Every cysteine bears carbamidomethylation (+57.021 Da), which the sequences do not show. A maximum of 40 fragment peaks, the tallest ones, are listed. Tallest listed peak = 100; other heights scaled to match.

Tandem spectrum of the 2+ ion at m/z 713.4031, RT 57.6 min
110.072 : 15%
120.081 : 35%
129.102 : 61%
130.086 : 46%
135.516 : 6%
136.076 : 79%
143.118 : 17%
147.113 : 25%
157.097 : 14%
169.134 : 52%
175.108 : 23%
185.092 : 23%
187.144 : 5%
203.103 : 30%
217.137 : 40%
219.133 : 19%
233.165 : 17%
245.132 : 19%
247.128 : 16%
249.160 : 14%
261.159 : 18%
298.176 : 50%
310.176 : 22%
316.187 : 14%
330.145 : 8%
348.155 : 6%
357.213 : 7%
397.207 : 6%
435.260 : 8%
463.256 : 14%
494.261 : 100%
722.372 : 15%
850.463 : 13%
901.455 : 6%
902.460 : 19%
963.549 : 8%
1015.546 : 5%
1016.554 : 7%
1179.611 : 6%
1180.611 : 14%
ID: TTIFIKLDPSYK
Match confidence: 99%
Alternatives: none
Modifications: none
Molecular formula: C68H108N14O19
Calculated monoisotopic mass: 1424.7915 Da
Precursor error: +0.1 ppm
Protein: Mucin-2 (Muc2, Q80Z19)
Residues: 972-983
Measured neutral mass: 1424.792 Da
Annotation: y1 +K = 147.11, y2 +Y = 310.18, y3 +S = 397.21, y4 +P = 494.26, y6 +LD = 722.37, y7 +K = 850.46, y8 +I = 963.55, b2 +TT = 203.10, b3 +I = 316.19, b4 +F = 463.26, y1-H2O = 129.10, y1-NH3 = 130.09, b2-H2O = 185.09, b3-H2O = 298.18, a2 = 175.11, a4 = 435.26, IF-CO internal = 233.17, IF internal = 261.16, PSY-H2O internal = 330.15, PSY internal = 348.16, KLD internal = 357.21, immonium F = 120.08, immonium Y = 136.08

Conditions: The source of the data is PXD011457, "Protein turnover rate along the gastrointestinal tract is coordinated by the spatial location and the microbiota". This one is from Mus musculus. Sample details: fraction: SAX fraction pH 3. For digestion, trypsin was used. The experiment used HCD for fragmentation.